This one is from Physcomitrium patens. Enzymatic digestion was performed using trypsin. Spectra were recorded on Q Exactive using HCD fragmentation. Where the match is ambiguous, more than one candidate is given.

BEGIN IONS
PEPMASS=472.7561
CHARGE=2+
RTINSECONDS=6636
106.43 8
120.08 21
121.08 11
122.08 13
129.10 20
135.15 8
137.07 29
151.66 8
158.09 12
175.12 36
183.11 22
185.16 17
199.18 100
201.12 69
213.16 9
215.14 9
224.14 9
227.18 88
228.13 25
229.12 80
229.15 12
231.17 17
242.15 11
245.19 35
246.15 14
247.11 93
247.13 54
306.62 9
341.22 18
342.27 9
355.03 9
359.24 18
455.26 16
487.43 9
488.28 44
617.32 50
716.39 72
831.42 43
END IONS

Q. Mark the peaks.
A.
y1 175.12
y2 246.15
y3 359.24
y4 488.28
y5 617.32
y6 716.39
y7 831.42
b2 229.12
y1-NH3 158.09
a2 201.12

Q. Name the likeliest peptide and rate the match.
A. LDVEELAR
P(correct): 0.99

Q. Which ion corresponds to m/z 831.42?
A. At m/z 831.42 the ion is y7, which denotes the last 7 residues (DVEELAR), charge 1+.

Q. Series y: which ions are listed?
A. y1, y2, y3, y4, y5, y6 and y7.